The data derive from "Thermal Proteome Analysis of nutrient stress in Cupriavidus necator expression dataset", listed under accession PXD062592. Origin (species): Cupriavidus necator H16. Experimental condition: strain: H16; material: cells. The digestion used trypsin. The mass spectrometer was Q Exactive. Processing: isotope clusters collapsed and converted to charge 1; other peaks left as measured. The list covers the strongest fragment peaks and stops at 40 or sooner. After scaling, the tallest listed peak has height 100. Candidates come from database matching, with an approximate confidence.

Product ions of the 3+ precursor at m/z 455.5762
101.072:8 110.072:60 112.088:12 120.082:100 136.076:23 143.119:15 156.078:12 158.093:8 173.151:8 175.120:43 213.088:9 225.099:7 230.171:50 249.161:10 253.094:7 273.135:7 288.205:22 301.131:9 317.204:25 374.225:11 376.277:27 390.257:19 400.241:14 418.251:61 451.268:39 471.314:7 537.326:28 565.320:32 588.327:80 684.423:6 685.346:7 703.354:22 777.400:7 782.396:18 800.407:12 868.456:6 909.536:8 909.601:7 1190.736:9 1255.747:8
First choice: [TMT6plex]-STFPN[Deamidated]HYIR
Certainty: 0.99
PTMs: a TMT 6/10/11-plex tag on the N-terminus and deamidation on N5
Elemental formula: C60[13C]4H94N15[15N]O17
Share of listed intensity explained: 81%
Cleavages seen: 8 of 8
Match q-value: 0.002
Observed mass: 1363.707 Da
Stretches of unproven order: none
Ion assignments: 110.07 [immonium H], 112.09 [immonium R-17], 120.08 [immonium F], 136.08 [immonium Y], 158.09 [y1-17], 175.12 [y1], 213.09 [PN[Deamidated] internal], 225.10 [N[Deamidated]H-28 internal], 230.17 [cleaved tag], 253.09 [N[Deamidated]H internal], 273.14 [HY-28 internal], 288.21 [y2], 301.13 [HY internal], 317.20 [b1], 390.26 [a2], 400.24 [b2-18], 418.25 [b2], 451.27 [y3], 537.33 [a3], 565.32 [b3], 588.33 [y4], 703.35 [y5], 777.40 [b5], 800.41 [y6]